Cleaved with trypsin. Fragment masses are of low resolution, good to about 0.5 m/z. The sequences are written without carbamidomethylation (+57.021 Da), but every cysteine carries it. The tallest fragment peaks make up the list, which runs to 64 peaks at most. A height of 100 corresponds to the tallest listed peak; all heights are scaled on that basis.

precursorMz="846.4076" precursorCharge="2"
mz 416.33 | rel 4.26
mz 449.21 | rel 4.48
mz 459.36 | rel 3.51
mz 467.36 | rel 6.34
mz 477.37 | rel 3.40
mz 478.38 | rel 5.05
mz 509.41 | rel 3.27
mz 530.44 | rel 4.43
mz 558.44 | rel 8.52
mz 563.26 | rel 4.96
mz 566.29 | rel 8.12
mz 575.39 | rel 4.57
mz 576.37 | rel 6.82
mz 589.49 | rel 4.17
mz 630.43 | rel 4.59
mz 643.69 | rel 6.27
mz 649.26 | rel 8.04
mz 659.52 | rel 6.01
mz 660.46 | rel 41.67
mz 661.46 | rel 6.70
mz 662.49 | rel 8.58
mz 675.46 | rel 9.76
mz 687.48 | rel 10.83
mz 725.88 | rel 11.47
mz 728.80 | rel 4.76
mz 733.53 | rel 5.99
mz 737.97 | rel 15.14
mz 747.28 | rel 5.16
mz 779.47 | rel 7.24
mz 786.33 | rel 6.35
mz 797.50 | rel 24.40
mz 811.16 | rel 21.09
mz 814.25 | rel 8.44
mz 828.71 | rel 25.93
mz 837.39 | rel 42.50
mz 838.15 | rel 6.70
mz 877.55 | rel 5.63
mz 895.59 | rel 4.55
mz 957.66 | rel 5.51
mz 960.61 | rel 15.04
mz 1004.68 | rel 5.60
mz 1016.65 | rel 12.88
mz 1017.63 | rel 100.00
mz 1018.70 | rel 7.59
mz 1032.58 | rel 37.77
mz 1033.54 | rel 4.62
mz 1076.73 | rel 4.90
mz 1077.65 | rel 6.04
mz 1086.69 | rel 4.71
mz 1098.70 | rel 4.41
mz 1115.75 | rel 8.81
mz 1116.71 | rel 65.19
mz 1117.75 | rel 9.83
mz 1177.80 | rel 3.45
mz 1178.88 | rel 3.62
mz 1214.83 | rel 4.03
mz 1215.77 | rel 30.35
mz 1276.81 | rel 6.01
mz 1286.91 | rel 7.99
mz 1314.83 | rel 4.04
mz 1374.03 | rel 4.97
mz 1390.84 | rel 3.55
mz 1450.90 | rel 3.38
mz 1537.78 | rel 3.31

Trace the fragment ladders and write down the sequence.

Converting the precursor at m/z 846.4076 (2+) to neutral mass gives 1690.801 Da.

y series, reading in from the C-terminus, initial value water plus a proton (19.018):
y ion 416.33: +397.31 = an open gap
y ion 660.46: +244.13 = a gap that fits D + E, or F + P, or L/I + M, or M(+15.99) + P (order open)
y ion 797.50: +137.04 = H
y ion 960.61: +163.11 = Y
y ion 1017.63: +57.02 = G
y ion 1116.71: +99.08 = V
y ion 1215.77: +99.06 = V
y ion 1286.91: +71.14 = A
MH+ exceeds the last y ion by 404.90, corresponding to an open gap

Series: b; read from: N-terminus; start: a proton (1.007):
b ion 477.37: +476.36 = an open gap
b ion 576.37: +99.00 = V
b ion 675.46: +99.09 = V
b ion 895.59: +220.13 = a gap that fits G + Y (order open)
b ion 1032.58: +136.99 = H
b ion 1276.81: +244.23 = a gap that fits D + E, or F + P, or L/I + M, or M(+15.99) + P (order open)
b ion 1390.84: +114.03 = perhaps N, or G + G
b ion 1537.78: +146.94 = F
Delta (MH+ - H2O - last b): 136.02 = an open gap

Partial sequence: (404.90 Da)AVVGYH(244.23 Da)(114.03 Da)F(136.02 Da).

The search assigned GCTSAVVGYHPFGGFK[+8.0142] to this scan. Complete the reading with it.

The gap of 404.90 is GC[+57.0215]TS, calculated 405.132.
The gap of 244.23 is PF, calculated 244.121.
The gap of 114.03 is GG, calculated 114.043.
The gap of 136.02 is K[+8.0142], calculated 136.109.
Its calculated mass is 1690.802 Da, and the precursor gives 1690.801.

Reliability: confident, 99%
Assignments:
- y4, 416.33
- a5, 449.21
- b5-H2O, 459.36
- b5, 477.37
- y9^2, 509.41
- b6-H2O, 558.44
- b6, 576.37
- y6, 660.46
- y6 13C, 661.46
- b7, 675.46
- y13^2, 687.48
- y14^2, 737.97
- y7-H2O, 779.47
- y7, 797.50
- precursor-H2O^2, 837.39
- b9-H2O, 877.55
- b9, 895.59
- y8, 960.61
- y9, 1017.63
- y9 13C, 1018.70
- b10, 1032.58
- b10 13C, 1033.54
- y10-H2O, 1098.70
- y10, 1116.71
- y10 13C, 1117.75
- y11, 1215.77
- b12, 1276.81
- y12, 1286.91
- b14, 1390.84
- b15, 1537.78